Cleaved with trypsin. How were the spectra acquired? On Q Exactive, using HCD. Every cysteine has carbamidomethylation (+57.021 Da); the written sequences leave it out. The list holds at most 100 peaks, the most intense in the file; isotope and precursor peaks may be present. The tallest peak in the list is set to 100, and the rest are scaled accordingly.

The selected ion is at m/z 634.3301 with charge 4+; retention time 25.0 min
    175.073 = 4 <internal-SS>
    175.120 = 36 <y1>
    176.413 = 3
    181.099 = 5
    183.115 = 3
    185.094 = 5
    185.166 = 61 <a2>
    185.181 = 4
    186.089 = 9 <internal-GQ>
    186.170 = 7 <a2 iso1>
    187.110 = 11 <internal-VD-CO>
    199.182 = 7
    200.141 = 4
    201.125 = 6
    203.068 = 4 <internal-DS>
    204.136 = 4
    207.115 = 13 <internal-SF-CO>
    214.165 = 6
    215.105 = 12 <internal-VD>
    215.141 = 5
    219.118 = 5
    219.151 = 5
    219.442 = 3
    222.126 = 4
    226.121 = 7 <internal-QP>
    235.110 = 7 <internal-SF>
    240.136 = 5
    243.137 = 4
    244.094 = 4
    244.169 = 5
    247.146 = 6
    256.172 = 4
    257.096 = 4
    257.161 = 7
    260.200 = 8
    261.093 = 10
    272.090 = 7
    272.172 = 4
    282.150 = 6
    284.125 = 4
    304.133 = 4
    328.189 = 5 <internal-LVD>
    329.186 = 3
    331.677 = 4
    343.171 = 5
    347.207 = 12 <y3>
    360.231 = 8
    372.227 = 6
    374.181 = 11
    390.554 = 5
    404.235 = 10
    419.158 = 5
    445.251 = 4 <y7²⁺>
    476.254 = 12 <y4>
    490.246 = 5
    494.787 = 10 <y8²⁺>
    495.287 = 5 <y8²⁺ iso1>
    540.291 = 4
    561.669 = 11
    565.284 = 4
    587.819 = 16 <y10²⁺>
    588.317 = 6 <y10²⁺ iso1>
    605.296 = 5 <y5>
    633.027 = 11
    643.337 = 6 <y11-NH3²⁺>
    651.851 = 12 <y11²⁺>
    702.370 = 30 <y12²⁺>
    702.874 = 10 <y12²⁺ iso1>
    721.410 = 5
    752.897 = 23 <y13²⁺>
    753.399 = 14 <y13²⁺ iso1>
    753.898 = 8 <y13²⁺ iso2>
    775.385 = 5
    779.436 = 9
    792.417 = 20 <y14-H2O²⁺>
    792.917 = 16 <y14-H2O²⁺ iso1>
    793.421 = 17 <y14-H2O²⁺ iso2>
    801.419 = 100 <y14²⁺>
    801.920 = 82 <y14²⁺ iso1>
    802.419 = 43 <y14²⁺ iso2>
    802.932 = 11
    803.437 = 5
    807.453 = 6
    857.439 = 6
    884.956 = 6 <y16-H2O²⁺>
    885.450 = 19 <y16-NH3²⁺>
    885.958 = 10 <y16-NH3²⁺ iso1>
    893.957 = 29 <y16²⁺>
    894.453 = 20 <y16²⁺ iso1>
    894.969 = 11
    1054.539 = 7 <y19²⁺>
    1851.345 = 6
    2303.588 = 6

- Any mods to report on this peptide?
  Nope.

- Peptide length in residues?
  The peptide is 23 residues long.

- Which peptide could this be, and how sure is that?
  VLVDSSFGQPTTQGEVRKEEATR [0.99]

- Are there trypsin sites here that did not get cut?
  It contains 2, located after R17 and K18.

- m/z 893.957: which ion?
  The ion y16²⁺ gives the peak at m/z 893.957; it corresponds to the last 16 residues (GQPTTQGEVRKEEATR), charge 2+.

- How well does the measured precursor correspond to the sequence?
  +5.5 ppm, based on a calculated m/z of 634.3266.